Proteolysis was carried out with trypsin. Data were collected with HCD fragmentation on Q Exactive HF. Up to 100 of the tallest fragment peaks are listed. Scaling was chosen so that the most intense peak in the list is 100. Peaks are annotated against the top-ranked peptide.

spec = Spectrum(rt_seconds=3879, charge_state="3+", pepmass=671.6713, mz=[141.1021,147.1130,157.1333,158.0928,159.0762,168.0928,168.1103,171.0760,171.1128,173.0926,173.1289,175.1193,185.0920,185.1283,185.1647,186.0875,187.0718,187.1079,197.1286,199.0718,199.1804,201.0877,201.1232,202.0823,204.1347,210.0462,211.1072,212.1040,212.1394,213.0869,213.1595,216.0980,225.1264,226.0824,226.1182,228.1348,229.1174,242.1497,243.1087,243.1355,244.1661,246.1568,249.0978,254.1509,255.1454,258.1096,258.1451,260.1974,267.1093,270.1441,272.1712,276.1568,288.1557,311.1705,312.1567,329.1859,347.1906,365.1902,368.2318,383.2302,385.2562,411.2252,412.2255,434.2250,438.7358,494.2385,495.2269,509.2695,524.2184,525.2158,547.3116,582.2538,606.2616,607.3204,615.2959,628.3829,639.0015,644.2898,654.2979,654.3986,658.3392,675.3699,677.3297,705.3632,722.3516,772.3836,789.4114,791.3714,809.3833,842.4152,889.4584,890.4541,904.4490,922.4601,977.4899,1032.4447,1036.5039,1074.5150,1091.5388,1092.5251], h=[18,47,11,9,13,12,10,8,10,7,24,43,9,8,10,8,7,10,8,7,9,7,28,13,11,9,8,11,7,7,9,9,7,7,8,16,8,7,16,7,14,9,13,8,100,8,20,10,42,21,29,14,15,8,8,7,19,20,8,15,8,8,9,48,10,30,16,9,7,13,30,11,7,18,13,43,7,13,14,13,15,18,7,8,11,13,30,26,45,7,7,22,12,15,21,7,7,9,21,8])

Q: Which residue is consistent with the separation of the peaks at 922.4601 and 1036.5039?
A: With a residue mass of 114.0429, asparagine (N) matches the gap of 114.0438.

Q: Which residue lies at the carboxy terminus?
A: Lysine (K)

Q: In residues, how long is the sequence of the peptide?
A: Length: 18 residues.

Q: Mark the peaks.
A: 147.1130 y(1), 276.1568 y(2), 347.1906 y(3), 434.2250 y(4), 547.3116 y(5), 675.3699 y(6), 789.4114 y(7), 890.4541 y(8), 977.4899 y(9), 1091.5388 y(10), 228.1348 b(2), 365.1902 b(3), 494.2385 b(4), 607.3204 b(5), 722.3516 b(6), 809.3833 b(7), 922.4601 b(8), 1036.5039 b(9), 258.1451 y(2)-H2O, 329.1859 y(3)-H2O, 658.3392 y(6)-NH3, 772.3836 y(7)-NH3, 1074.5150 y(10)-NH3, 211.1072 b(2)-NH3, 791.3714 b(7)-H2O, 904.4490 b(8)-H2O

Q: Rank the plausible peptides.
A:
  VQHEIDSLNSTNQLSAEK 99%

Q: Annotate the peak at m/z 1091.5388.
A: m/z 1091.5388 corresponds to y(10), i.e. the last 10 residues (NSTNQLSAEK), charge 1+.

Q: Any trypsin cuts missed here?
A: The peptide contains none.